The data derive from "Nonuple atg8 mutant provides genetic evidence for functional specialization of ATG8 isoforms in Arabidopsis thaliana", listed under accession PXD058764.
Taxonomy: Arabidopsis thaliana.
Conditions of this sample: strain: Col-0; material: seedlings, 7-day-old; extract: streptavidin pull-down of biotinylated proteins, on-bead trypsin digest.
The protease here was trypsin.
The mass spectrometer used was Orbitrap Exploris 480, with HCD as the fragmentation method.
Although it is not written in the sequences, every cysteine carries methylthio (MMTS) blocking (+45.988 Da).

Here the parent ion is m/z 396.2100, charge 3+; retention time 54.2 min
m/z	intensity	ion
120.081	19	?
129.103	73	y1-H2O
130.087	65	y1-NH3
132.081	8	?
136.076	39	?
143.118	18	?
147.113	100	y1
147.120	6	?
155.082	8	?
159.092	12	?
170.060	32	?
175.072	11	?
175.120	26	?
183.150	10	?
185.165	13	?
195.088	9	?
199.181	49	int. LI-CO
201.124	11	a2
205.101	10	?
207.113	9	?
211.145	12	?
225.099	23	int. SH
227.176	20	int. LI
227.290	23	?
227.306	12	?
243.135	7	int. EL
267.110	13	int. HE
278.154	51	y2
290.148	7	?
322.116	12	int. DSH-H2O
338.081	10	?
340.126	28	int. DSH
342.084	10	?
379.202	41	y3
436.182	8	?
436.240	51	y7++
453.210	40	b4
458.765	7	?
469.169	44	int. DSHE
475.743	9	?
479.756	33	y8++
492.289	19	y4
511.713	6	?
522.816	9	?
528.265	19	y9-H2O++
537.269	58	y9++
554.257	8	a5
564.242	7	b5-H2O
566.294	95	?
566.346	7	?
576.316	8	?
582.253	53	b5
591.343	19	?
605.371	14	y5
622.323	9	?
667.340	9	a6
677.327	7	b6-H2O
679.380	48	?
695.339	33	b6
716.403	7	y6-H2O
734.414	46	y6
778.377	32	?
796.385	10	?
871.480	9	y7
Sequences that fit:
  IDSHELITMK (confidence 99%)
Molecular formula: C51H87N13O17S; From protein: Ribosomal protein L18e/L15 superfamily protein (MUB3.19, Q9FLF3); Protein's organism: Arabidopsis thaliana; Order not fixed by the main ion series: none